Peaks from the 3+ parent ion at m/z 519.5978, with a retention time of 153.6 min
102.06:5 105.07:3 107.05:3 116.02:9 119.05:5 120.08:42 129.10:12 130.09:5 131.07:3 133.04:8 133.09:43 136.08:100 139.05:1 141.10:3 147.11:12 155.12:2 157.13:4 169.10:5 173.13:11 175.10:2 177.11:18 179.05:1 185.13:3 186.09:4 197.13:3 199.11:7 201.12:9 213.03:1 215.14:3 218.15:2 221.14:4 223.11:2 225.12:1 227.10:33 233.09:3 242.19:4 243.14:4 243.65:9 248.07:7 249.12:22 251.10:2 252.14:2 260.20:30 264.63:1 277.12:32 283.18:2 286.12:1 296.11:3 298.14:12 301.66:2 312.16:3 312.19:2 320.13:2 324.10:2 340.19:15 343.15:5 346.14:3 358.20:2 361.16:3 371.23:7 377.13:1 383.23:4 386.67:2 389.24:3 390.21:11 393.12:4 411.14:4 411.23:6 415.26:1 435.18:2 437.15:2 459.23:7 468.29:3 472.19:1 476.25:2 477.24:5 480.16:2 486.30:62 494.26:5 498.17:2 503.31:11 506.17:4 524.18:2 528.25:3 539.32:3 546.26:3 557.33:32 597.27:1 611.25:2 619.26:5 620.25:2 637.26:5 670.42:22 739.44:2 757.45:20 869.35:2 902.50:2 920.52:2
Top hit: FELSC[Carbamidomethyl]YSLAPQ[Deamidated]IK (confidence 99%)
Mods: carbamidomethylation on C5 and deamidation on Q11 | Elemental formula: C71H109N15O22S | Calculated monoisotopic mass: 1555.7592 Da | Precursor mass error: +7.9 ppm | Bonds covered: 11 of 12 | Source protein: Argininosuccinate synthase (ASS1, P00966) | Neutral mass: 1555.772 Da | Residues the ladder does not order: F1-E2
Assigned peaks: immonium Y 136.08; y4+ 486.30; immonium F 120.08; int PQ[Deamidated] 227.10; b2+ 277.12; y5+ 557.33; y2+ 260.20; a2+ 249.12; y6+ 670.42; y7+ 757.45; int PQ[Deamidated]I 340.19; y1-H2O+ 129.10; int APQ[Deamidated] 298.14; y1+ 147.11; int LS-CO 173.13; b3+ 390.21; int LS 201.12; y4++ 243.65; immonium C(cam) 133.04; int SC[Carbamidomethyl] 248.07; y3-H2O+ 371.23; int PQ[Deamidated]-CO 199.11; b4-H2O+ 459.23; int LAPQ[Deamidated] 411.23; b5+ 637.26; int LSC[Carbamidomethyl]-H2O 343.15; int AP 169.10; b5-H2O+ 619.26; y1-NH3+ 130.09; immonium E 102.06; b4+ 477.24; int EL 243.14; y2-H2O+ 242.19; int SC[Carbamidomethyl]Y-H2O 393.12; int LA-CO 157.13; int SC[Carbamidomethyl]Y 411.14; int C[Carbamidomethyl]Y-CO 296.11; y4-H2O+ 468.29; int EL-CO 215.14; int YS-H2O 233.09; y3+ 389.24; int LA 185.13; int AP-CO 141.10; int LSC[Carbamidomethyl] 361.16; y8+ 920.52; int YS-CO 223.11; int YS 251.10; int C[Carbamidomethyl]Y 324.10; int SC[Carbamidomethyl]YS 498.17; y8-H2O+ 902.50; y7-H2O+ 739.44; int EL-H2O 225.12

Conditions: Sample organism: Homo sapiens. Sample conditions: method: Q Exactive, LC-MS/MS. Digestion enzyme: trypsin. Fragmentation technique: HCD.